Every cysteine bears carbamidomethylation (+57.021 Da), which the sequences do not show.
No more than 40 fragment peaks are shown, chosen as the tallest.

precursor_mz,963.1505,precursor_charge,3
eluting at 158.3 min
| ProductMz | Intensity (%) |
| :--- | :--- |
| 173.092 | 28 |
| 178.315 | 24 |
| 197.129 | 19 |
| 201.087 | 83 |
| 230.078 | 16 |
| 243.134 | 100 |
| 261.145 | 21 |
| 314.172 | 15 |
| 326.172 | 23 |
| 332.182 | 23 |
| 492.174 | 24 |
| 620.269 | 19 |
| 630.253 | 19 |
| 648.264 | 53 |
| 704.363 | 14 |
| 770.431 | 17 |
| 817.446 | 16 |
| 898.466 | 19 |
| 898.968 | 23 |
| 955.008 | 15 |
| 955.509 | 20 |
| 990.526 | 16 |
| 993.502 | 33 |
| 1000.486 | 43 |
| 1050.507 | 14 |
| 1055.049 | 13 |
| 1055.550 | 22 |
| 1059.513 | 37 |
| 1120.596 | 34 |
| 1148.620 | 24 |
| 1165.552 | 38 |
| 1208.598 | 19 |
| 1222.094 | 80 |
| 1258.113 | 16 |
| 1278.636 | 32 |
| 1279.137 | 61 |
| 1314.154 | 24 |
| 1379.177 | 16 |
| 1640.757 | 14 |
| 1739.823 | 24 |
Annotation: 173.092 = AE-CO internal | 197.129 = VP internal | 201.087 = AE internal | 230.078 = b3 | 243.134 = y2-H2O | 261.145 = y2 | 314.172 = y3-H2O | 326.172 = VPE internal | 332.182 = y3 | 492.174 = b5 | 620.269 = a7 | 630.253 = b7-H2O | 648.264 = b7 | 770.431 = y7 | 1000.486 = b10 | 1050.507 = b20-H2O 2+ | 1059.513 = b20 2+ | 1120.596 = y20 2+ | 1148.620 = y10 | 1165.552 = b22 2+ | 1222.094 = b23 2+ | 1278.636 = b24 2+ | 1279.137 = b24 2+ iso1 | 1314.154 = b25 2+ | 1640.757 = b16 | 1739.823 = b17
Interpretation: GGDFDGVPRVPEGLEDVSKYPDLIAEL [90%]
PTMs: none
Molecular formula: C129H199N31O44
Explained intensity: 77%
Backbone bonds with an ion: 11 of 26
Protein: Dipeptidase 1 (DPEP1, P16444)
Neutral mass: 2886.430 Da
Order not shown by the fragments: G1-D3, F4-D5, G6-V7, P8-V10, P11-D16, S18-Y20, P21-D22, E26-L27

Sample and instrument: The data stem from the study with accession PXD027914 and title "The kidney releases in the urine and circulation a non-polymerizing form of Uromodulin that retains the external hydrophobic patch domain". Source species: Homo sapiens. Sample details: method: Orbitrap Fusion Lumos, chymotrypsin digest, EThcD. The proteins were cleaved with chymotrypsin. Fragmentation mode: HCD.